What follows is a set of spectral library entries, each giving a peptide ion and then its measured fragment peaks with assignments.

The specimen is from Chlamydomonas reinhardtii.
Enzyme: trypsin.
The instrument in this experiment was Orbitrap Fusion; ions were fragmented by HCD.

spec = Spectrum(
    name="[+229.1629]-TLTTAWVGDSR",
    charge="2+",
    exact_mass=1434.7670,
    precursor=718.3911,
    mz=[158.093, 159.092, 173.150, 173.475, 175.119, 230.170, 245.124, 248.181, 262.151, 287.192, 303.223, 331.218, 359.169, 360.150, 376.275, 416.252, 416.309, 417.173, 434.201, 444.304, 473.329, 501.325, 516.245, 533.268, 545.352, 602.374, 628.387, 646.400, 673.402, 686.872, 689.440, 696.381, 699.424, 700.396, 702.320, 709.388, 716.426, 790.383, 847.468, 875.522, 891.432, 902.515, 903.514, 992.483, 1002.584, 1059.608, 1077.620, 1105.568, 1130.610, 1156.622, 1173.653, 1174.634, 1206.612, 1207.631, 1234.630, 1236.641, 1237.628, 1260.637, 1261.647, 1262.666, 1263.637, 1278.651, 1280.661, 1282.647],
    ab=[3, 7, 3, 4, 9, 16, 5, 2, 100, 2, 5, 14, 2, 2, 3, 2, 3, 4, 3, 11, 2, 2, 3, 3, 10, 3, 3, 11, 2, 3, 4, 18, 4, 2, 2, 18, 2, 7, 2, 8, 7, 2, 23, 16, 14, 4, 2, 16, 3, 2, 3, 49, 11, 5, 2, 2, 2, 3, 3, 4, 3, 24, 41, 4],
    annotation=["y1-NH3+", "imm W", "", "", "y1+", "intact tag", "y2-NH3+", "", "y2+", "", "a1+", "b1+", "y3-H2O+", "y3-NH3+", "", "", "a2+", "y4-NH3+", "y4+", "b2+", "", "", "y5-NH3+", "y5+", "b3+", "", "b4-H2O+", "b4+", "", "", "", "", "b5-H2O+", "", "y6-NH3+", "parent-H2O++", "", "y7+", "", "a6+", "y8+", "", "b6+", "y9+", "b7+", "b8+", "", "y10+", "", "b9-H2O+", "", "b9+", "", "", "", "", "", "", "", "", "", "", "", ""]
)
Match probability: 0.99

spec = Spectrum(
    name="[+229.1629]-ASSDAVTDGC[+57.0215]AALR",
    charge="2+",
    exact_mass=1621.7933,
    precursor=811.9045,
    mz=[133.043, 158.093, 173.150, 175.119, 176.160, 202.968, 230.171, 271.177, 273.213, 274.104, 288.203, 289.097, 301.208, 342.213, 343.125, 359.239, 360.135, 360.245, 380.707, 388.240, 413.253, 422.226, 430.280, 431.229, 447.277, 475.274, 479.738, 492.298, 493.283, 517.256, 518.316, 551.766, 587.284, 589.297, 590.300, 597.276, 630.306, 633.345, 647.331, 661.338, 732.413, 745.341, 757.389, 760.407, 762.358, 766.403, 789.896, 796.905, 802.903, 861.456, 863.407, 958.466, 962.480, 975.487, 976.482, 1033.513, 1102.522, 1148.540, 1165.553, 1193.536, 1235.579, 1264.569, 1322.606, 1335.592],
    ab=[2, 3, 2, 23, 2, 2, 22, 6, 11, 1, 3, 2, 20, 4, 2, 3, 2, 3, 4, 9, 2, 2, 3, 4, 2, 5, 2, 1, 2, 5, 2, 4, 4, 2, 52, 1, 2, 1, 100, 20, 4, 2, 1, 30, 5, 8, 10, 4, 22, 8, 11, 3, 6, 2, 46, 41, 1, 5, 1, 4, 5, 3, 5, 1],
    annotation=["imm C(cam)", "y1-NH3+", "", "y1+", "", "", "intact tag", "y2-NH3+", "a1+", "int SDA", "y2+", "int GC[+57.0215]A", "b1+", "y3-NH3+", "", "y3+", "int GC[+57.0215]AA", "a2+", "", "b2+", "y4-NH3+", "", "y4+", "", "a3+", "b3+", "", "", "", "y10++", "", "", "", "", "b4+", "", "y6-NH3+", "a5+", "y6+", "b5+", "a6+", "y7-NH3+", "", "b6+", "y7+", "", "", "", "parent-H2O++", "b7+", "y8+", "b8-H2O+", "y9+", "", "b8+", "b9+", "", "y11+", "", "b10+", "y12+", "b11+", "y13+", ""]
)
Match probability: 0.99

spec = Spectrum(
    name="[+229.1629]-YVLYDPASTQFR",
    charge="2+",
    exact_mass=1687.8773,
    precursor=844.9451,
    mz=[133.043, 158.092, 173.149, 173.472, 175.119, 186.153, 230.170, 272.071, 305.162, 309.155, 316.168, 327.168, 341.093, 365.239, 376.276, 393.234, 432.101, 440.161, 464.309, 470.204, 473.332, 491.307, 492.303, 577.392, 598.378, 605.387, 614.207, 618.313, 715.258, 732.352, 740.458, 762.395, 768.451, 788.402, 789.396, 806.417, 812.395, 813.462, 813.978, 817.449, 822.986, 823.469, 835.490, 835.977, 836.438, 875.404, 882.469, 883.478, 921.441, 939.402, 946.443, 985.588, 1010.447, 1019.536, 1051.569, 1084.509, 1138.589, 1197.591, 1296.661, 1367.698, 1374.672, 1459.730, 1531.769, 1534.769],
    ab=[2, 1, 1, 3, 5, 1, 16, 2, 2, 2, 2, 2, 2, 7, 2, 17, 5, 2, 3, 1, 2, 1, 16, 1, 1, 12, 1, 1, 1, 4, 1, 2, 6, 3, 5, 100, 2, 1, 1, 2, 3, 2, 3, 4, 3, 5, 3, 55, 4, 3, 2, 1, 1, 1, 3, 7, 2, 10, 9, 1, 1, 2, 3, 6],
    annotation=["", "y1-NH3+", "", "", "y1+", "", "intact tag", "", "y2-NH3+", "", "", "", "", "a1+", "", "b1+", "", "", "a2+", "", "", "", "b2+", "a3+", "", "b3+", "", "", "", "", "a4+", "", "b4+", "y7-H2O+", "y7-NH3+", "y7+", "", "", "", "", "", "", "", "", "parent-NH3++", "", "", "b5+", "y8+", "", "", "", "", "", "b7+", "y9+", "", "y10+", "y11+", "b10+", "", "", "", ""]
)
Match probability: 0.99

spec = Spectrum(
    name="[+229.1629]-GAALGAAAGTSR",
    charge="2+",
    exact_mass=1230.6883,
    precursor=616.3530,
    mz=[112.086, 119.728, 154.081, 158.093, 173.470, 175.119, 230.171, 245.125, 259.197, 262.151, 287.192, 330.233, 335.710, 346.172, 357.704, 358.230, 371.227, 385.183, 401.273, 403.192, 406.744, 420.223, 429.267, 474.233, 491.257, 514.357, 542.352, 562.294, 576.329, 584.338, 593.848, 594.341, 598.355, 598.842, 599.375, 601.348, 606.862, 607.354, 608.836, 633.331, 642.416, 643.353, 670.411, 690.354, 714.399, 741.447, 785.435, 803.439, 812.485, 869.507, 874.477, 942.547, 945.514, 970.547, 1002.538, 1033.562, 1039.576, 1055.578, 1056.566, 1057.580, 1059.567, 1074.569, 1076.583, 1077.580],
    ab=[3, 3, 3, 5, 3, 19, 21, 13, 3, 3, 9, 9, 6, 6, 4, 16, 8, 3, 5, 5, 3, 4, 22, 4, 4, 5, 17, 5, 3, 7, 3, 21, 4, 5, 16, 4, 24, 43, 5, 5, 5, 4, 27, 30, 9, 32, 5, 18, 21, 16, 19, 3, 11, 11, 22, 4, 3, 3, 5, 10, 10, 63, 84, 100],
    annotation=["imm R-NH3", "", "", "y1-NH3+", "", "y1+", "intact tag", "y2-NH3+", "a1+", "y2+", "b1+", "a2+", "", "y3-NH3+", "", "b2+", "", "", "a3+", "y4-NH3+", "", "y4+", "b3+", "y5-NH3+", "y5+", "a4+", "b4+", "y6+", "", "", "", "", "", "", "b5+", "", "", "parent-H2O++", "", "y7+", "a6+", "", "b6+", "y8+", "", "b7+", "y9-H2O+", "y9+", "b8+", "b9+", "y10+", "", "y11+", "b10+", "", "", "b11-H2O+", "", "", "b11+", "", "", "", ""]
)
Match probability: 0.99

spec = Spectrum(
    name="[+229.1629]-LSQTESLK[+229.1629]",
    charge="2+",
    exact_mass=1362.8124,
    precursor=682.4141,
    mz=[133.043, 136.076, 173.465, 175.119, 212.103, 230.170, 247.129, 315.259, 341.194, 343.254, 376.276, 430.286, 442.325, 487.274, 489.359, 515.272, 556.369, 558.346, 571.368, 576.394, 584.324, 616.344, 629.337, 633.848, 643.345, 644.334, 650.869, 659.395, 659.878, 660.395, 672.886, 673.404, 674.391, 705.429, 734.428, 780.436, 788.434, 792.397, 806.501, 808.411, 875.461, 921.442, 922.477, 934.541, 941.434, 945.516, 968.434, 969.435, 988.544, 1006.562, 1016.554, 1020.513, 1021.564, 1133.597, 1134.638, 1188.664, 1189.657, 1190.625, 1191.663, 1192.652, 1205.659, 1206.692, 1208.651, 1209.676],
    ab=[5, 10, 7, 16, 5, 64, 7, 21, 5, 38, 23, 7, 9, 13, 7, 5, 5, 10, 21, 11, 7, 7, 15, 7, 7, 8, 5, 8, 7, 11, 9, 25, 7, 6, 26, 5, 13, 17, 12, 9, 10, 15, 5, 10, 5, 7, 5, 5, 9, 5, 5, 29, 42, 10, 14, 7, 7, 10, 11, 5, 6, 69, 100, 90],
    annotation=["", "", "", "", "", "intact tag", "", "a1+", "", "b1+", "y1+", "b2+", "", "", "y2+", "", "", "b3+", "", "y3+", "", "", "", "", "", "", "", "b4+", "", "", "", "parent-H2O++", "", "y4+", "", "", "b5+", "", "", "", "b6+", "", "", "y6+", "", "", "", "", "b7+", "", "", "", "y7+", "", "", "", "", "", "", "", "", "", "", ""]
)
Match probability: 0.99

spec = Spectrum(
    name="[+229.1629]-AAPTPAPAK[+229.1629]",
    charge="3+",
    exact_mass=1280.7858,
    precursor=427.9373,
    mz=[136.076, 141.102, 169.097, 173.150, 173.473, 176.160, 183.113, 195.089, 230.171, 233.646, 248.181, 262.674, 272.687, 273.214, 276.671, 280.129, 293.200, 301.208, 303.222, 311.200, 325.197, 331.218, 331.257, 344.250, 359.250, 371.242, 372.245, 375.273, 376.234, 376.276, 389.250, 422.725, 446.312, 447.313, 457.293, 466.287, 469.299, 475.346, 476.272, 487.309, 494.282, 498.321, 526.318, 532.368, 537.325, 542.351, 544.367, 551.332, 552.335, 565.320, 569.343, 570.346, 582.347, 586.378, 615.404, 651.366, 679.363, 696.392, 710.442, 712.460, 738.437, 779.432, 790.398, 807.421],
    ab=[3, 16, 8, 2, 2, 2, 2, 1, 23, 1, 2, 12, 32, 3, 5, 2, 2, 17, 2, 5, 2, 9, 1, 7, 2, 2, 61, 4, 2, 93, 3, 3, 2, 62, 2, 5, 7, 15, 2, 2, 31, 2, 26, 1, 4, 17, 100, 2, 54, 19, 3, 86, 2, 4, 10, 2, 10, 2, 10, 5, 8, 2, 4, 3],
    annotation=["", "int AP-CO", "int AP", "", "", "", "", "", "intact tag", "", "", "", "y3++", "a1+", "", "", "", "b1+", "", "", "", "", "", "a2+", "y1-NH3+", "", "b2+", "", "", "y1+", "", "", "", "y2+", "", "", "b3+", "", "", "", "", "", "", "", "", "a4+", "y3+", "", "b4-H2O+", "", "", "b4+", "", "", "y4+", "", "", "", "a6+", "y5+", "b6+", "", "", ""]
)
Match probability: 0.99